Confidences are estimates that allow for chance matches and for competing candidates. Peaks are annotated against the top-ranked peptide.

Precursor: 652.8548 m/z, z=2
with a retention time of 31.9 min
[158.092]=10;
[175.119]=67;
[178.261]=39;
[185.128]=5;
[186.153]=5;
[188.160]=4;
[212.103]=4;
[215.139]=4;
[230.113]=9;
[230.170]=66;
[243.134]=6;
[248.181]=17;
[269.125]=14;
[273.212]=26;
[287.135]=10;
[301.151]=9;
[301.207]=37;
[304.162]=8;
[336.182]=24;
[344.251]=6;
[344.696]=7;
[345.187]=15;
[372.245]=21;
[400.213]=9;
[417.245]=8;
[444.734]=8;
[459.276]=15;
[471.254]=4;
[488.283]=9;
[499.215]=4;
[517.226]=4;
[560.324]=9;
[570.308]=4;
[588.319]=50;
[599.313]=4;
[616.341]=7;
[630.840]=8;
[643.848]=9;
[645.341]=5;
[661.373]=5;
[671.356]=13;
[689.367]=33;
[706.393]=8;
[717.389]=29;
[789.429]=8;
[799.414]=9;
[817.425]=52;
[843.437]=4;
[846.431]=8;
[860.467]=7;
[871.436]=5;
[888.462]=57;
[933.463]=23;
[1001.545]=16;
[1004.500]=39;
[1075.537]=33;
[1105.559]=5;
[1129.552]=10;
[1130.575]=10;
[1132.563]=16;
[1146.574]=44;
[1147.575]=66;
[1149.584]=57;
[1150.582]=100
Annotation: 158.092 [y1-NH3] | 175.119 [y1] | 185.128 [internal AL] | 212.103 [internal TQ-H2O] | 215.139 [internal LE-CO] | 230.113 [internal TQ] | 230.170 [intact tag] | 243.134 [internal LE] | 273.212 [a1] | 287.135 [y2-NH3] | 301.151 [internal TQA] | 301.207 [b1] | 304.162 [y2] | 344.251 [a2] | 372.245 [b2] | 417.245 [y3] | 459.276 [b3] | 471.254 [y4-NH3] | 488.283 [y4] | 560.324 [a4] | 570.308 [b4-H2O] | 588.319 [b4] | 599.313 [y5-NH3] | 616.341 [y5] | 643.848 [precursor-H2O++] | 661.373 [a5] | 671.356 [b5-H2O] | 689.367 [b5] | 717.389 [y6] | 789.429 [a6] | 799.414 [b6-H2O] | 817.425 [b6] | 846.431 [y7] | 860.467 [a7] | 871.436 [b7-NH3] | 888.462 [b7] | 933.463 [y8] | 1001.545 [b8] | 1004.500 [y9]
Assignment: [TMT6plex]-AASETQALER (prob. 99%)
Calculated monoisotopic mass: 1303.6935 Da | Bond coverage: 9 of 9 | Precursor neutral mass: 1303.695 Da

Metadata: Sample origin: Cricetulus griseus. Experimental condition: tmt channels: CHO-K1-IgG cells, CHL-YN-IgG cells, lung tissue (triplicates); fraction: 23. enzyme=trypsin. MS/MS on Orbitrap Fusion Lumos, fragmentation by HCD.